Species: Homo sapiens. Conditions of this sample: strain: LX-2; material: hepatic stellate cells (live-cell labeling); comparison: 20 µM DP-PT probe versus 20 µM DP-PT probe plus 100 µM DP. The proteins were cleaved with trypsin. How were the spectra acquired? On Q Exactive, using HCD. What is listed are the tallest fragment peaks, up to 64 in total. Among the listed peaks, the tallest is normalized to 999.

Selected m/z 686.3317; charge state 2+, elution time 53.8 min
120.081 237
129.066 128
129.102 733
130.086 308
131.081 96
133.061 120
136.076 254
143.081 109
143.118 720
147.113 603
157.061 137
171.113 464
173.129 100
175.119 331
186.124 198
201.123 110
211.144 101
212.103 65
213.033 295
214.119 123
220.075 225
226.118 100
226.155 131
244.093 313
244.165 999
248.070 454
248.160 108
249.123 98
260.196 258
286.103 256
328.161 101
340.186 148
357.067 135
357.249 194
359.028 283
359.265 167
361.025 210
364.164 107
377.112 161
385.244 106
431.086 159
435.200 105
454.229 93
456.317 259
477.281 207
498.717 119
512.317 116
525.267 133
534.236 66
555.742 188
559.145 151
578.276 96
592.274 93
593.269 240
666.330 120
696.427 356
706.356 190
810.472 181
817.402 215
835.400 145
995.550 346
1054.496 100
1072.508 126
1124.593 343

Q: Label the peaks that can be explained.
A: 147.113 [y1], 244.165 [y2], 357.249 [y3], 696.427 [y6], 810.472 [y7], 995.550 [y9], 1124.593 [y10], 248.070 [b2], 377.112 [b3], 129.102 [y1-H2O], 130.086 [y1-NH3], 226.155 [y2-H2O], 220.075 [a2], 340.186 [int(PEL)], 454.229 [int(NPEL)]

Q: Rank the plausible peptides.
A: SC[Carbamidomethyl]EGQNPELLPK - firm, 99%

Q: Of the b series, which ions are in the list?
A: b2 and b3.